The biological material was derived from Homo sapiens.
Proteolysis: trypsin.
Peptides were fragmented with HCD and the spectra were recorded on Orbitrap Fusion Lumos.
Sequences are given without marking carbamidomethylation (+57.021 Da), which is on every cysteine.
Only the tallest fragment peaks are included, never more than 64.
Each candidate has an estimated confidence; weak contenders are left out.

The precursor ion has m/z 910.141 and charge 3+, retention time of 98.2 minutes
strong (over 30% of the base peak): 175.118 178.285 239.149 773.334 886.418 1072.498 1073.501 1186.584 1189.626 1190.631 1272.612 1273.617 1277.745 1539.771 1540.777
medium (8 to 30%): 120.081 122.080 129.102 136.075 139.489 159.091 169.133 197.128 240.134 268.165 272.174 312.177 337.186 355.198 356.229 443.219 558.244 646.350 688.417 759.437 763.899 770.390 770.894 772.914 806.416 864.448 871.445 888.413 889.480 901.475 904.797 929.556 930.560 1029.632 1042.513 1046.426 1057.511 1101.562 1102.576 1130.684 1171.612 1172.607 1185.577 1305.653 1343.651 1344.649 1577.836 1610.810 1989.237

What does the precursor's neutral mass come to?
Computed: 2727.401 Da. Method: (m/z − 1.00728) × 3.

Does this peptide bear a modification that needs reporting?
No modifications to list.

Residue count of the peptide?
Its length is 23 residues.

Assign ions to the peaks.
120.081,b2-H2O²⁺
159.091,immonium W
169.133,internal PV-CO
175.118,y1
197.128,internal PV
239.149,b2-H2O
240.134,b2-NH3
268.165,internal APV
312.177,y2
355.198,internal PVAS
356.229,b3
443.219,y3
558.244,y4
763.899,b14-NH3²⁺
770.390,y13²⁺
770.894,y13²⁺ M+1
773.334,y6
886.418,y7
1072.498,y8
1073.501,y8 M+1
1101.562,b9-NH3
1171.612,b10-H2O
1172.607,b10-NH3
1185.577,y9
1189.626,b10
1190.631,b10 M+1
1272.612,y10
1273.617,y10 M+1
1343.651,y11
1344.649,y11 M+1
1539.771,y13
1540.777,y13 M+1
1610.810,y14

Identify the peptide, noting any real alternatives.
QKVFLEELMAPVASIWLSQDMHR - 99%

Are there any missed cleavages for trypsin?
missed=1; after K2.